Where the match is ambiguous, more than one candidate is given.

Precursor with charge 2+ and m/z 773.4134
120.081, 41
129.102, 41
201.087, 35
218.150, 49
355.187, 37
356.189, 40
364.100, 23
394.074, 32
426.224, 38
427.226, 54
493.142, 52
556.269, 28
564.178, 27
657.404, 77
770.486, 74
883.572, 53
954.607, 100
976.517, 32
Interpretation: VC(+45.99)DEVAIIGSKPLR
Posterior probability: 90%
PTMs: methylthio (MMTS) blocking on C2 | Calculated monoisotopic mass: 1544.8055 Da | Intensity explained: 49% | Cleavages seen: 6 of 13 | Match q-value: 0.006 | Organism: Caenorhabditis elegans | Precursor neutral mass: 1544.812 Da
Fragment ions:
120.081, 41 unassigned
129.102, 41 unassigned
201.087, 35 unassigned
218.150, 49 unassigned
355.187, 37 unassigned
356.189, 40 unassigned
364.100, 23 b3
394.074, 32 int C(+45.99)DE
426.224, 38 unassigned
427.226, 54 unassigned
493.142, 52 b4
556.269, 28 unassigned
564.178, 27 unassigned
657.404, 77 y6
770.486, 74 y7
883.572, 53 y8
954.607, 100 y9
976.517, 32 unassigned

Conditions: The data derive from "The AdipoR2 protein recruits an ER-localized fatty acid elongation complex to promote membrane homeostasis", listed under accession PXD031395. The study's record names Caenorhabditis elegans and Homo sapiens. Sample details: material: whole worms; extract: anti-HA immunoprecipitate; method: Q Exactive HF, HCD. The proteins underwent trypsin digestion. Frag. method: HCD.